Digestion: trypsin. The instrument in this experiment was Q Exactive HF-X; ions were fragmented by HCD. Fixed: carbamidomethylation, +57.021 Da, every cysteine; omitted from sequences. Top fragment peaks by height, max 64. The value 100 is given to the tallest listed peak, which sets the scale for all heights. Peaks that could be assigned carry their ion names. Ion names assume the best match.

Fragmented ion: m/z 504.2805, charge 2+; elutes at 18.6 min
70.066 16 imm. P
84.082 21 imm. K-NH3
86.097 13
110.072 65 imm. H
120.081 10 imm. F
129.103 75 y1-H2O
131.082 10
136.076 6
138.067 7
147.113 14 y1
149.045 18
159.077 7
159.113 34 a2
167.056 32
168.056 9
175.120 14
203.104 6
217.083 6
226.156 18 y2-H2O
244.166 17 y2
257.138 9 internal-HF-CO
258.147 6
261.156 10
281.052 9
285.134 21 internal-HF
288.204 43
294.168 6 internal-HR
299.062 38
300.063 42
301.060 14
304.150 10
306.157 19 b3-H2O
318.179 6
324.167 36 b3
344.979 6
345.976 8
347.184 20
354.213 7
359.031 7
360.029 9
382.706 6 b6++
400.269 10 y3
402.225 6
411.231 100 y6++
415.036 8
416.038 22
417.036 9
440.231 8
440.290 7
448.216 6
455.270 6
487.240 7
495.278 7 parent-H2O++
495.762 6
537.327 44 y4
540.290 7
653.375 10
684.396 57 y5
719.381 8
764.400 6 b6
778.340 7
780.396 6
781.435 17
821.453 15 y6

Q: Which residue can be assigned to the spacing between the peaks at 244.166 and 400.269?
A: The gap amounts to 156.103; the matching residue is arginine (R) at residue mass 156.101.

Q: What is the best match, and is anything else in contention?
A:
* SVHFHRPK (confidence 99%)

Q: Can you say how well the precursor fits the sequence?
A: Against the calculated m/z of 504.2803, the error is +0.4 ppm.

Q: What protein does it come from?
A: Large ribosomal subunit protein uL23 N-terminal domain-containing protein (Esi_0184_0026, D7FP15), residues 31 to 38.

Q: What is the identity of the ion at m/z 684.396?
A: The ion observed at m/z 684.396 is y5. It represents the last 5 residues (FHRPK), charge 1+.